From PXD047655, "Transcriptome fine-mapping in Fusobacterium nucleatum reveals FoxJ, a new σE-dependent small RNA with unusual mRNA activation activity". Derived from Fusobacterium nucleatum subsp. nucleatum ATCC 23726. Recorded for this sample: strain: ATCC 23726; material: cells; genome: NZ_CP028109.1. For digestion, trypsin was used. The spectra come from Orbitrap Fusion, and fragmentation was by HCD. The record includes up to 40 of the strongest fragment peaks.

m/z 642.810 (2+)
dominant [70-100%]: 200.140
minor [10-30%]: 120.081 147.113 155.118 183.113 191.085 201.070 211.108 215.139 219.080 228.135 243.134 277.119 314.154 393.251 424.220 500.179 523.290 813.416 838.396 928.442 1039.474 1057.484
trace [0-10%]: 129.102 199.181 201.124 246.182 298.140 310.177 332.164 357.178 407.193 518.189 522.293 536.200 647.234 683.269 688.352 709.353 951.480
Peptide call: NLEN(+0.98)GSFEFVK
Confidence in the match: firm
PTMs: deamidation on N4
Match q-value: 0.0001
Protein: MORN repeat protein (HMPREF0397_0397, D5RB12)
Protein positions: 171-181
Species: Fusobacterium nucleatum
Observed mass: 1283.605 Da
Explained peaks: [(120.081, "imm. F"), (129.102, "y1-H2O"), (147.113, "y1"), (200.140, "a2"), (211.108, "b2-NH3"), (215.139, "internal LE-CO"), (228.135, "b2"), (243.134, "internal LE"), (246.182, "y2"), (277.119, "internal FE"), (357.178, "b3"), (393.251, "y3"), (522.293, "y4"), (813.416, "y7"), (928.442, "y8"), (1039.474, "y9-H2O"), (1057.484, "y9")]